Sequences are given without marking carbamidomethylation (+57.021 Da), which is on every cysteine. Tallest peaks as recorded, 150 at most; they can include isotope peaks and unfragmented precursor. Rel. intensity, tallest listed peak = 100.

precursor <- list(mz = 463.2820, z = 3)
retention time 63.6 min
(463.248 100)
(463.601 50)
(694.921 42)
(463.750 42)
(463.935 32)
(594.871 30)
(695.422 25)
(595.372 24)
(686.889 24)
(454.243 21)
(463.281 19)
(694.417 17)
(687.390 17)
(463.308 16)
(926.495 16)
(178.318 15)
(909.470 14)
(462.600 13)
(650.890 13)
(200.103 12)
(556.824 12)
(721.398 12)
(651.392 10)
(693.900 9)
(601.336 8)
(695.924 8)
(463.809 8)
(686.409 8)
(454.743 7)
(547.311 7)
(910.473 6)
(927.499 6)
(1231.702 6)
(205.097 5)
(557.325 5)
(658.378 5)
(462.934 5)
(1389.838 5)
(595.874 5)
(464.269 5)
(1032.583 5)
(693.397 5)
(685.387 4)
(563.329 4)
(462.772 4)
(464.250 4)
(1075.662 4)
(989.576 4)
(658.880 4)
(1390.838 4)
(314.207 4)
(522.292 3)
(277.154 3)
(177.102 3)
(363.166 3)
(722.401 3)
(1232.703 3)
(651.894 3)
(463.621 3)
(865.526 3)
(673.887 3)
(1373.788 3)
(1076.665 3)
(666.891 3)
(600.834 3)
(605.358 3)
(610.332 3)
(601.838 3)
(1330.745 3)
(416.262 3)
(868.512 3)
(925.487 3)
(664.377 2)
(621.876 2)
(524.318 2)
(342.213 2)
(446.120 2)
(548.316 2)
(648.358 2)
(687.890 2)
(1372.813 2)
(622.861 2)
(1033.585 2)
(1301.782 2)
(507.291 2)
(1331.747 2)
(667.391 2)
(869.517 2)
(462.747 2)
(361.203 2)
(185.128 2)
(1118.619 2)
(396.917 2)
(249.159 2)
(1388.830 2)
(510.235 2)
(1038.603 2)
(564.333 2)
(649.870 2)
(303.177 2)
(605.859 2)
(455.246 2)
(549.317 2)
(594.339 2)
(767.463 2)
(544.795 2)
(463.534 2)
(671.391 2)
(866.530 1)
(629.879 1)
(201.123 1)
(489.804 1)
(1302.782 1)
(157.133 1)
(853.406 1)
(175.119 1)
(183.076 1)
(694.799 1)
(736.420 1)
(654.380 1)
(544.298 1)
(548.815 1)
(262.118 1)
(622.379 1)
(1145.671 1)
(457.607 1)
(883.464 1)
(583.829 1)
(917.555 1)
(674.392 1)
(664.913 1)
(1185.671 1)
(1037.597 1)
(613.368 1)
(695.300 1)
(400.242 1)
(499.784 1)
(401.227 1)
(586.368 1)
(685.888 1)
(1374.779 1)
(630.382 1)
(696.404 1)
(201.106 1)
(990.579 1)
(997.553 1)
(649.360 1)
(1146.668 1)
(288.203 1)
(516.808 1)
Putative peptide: AQPLPKPPADLLK
Probability correct: 99%
Mods: none | Molecular formula: C65H110N16O17 | Calculated monoisotopic mass: 1386.8235 Da | Intensity explained: 19% | Precursor neutral mass: 1386.824 Da | Order not fixed by the main ion series: K6-A9
Assignments: 183.076 [b2-NH3], 200.103 [b2], 201.106 [b2 isotope], 396.917 [y11 3+], 457.607 [precursor-NH3 3+], 463.281 [precursor 3+], 489.804 [y9 2+], 507.291 [b5], 524.318 [c5], 594.871 [y11 2+], 595.372 [y11 2+ isotope], 595.874 [y11 2+ 2nd isotope], 629.879 [c12 2+], 630.382 [c12 2+ isotope], 650.890 [z12 2+], 651.392 [z12 2+ isotope], 651.894 [z12 2+ 2nd isotope], 694.417 [precursor 2+], 736.420 [y7-NH3], 865.526 [z8], 866.530 [z8+H], 917.555 [c9], 997.553 [b10-H2O], 1032.583 [c10], 1033.585 [c10 isotope], 1075.662 [z10], 1076.665 [z10+H], 1145.671 [c11], 1146.668 [c11 isotope], 1301.782 [z12+H], 1302.782 [z12+H isotope]

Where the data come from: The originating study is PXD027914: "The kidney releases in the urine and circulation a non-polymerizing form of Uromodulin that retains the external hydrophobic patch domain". Recorded for this sample: organism: Homo sapiens; method: Orbitrap Fusion Lumos, trypsin digest, EThcD. Peptides were generated by digestion with trypsin. The peptide ions were fragmented by EThcD.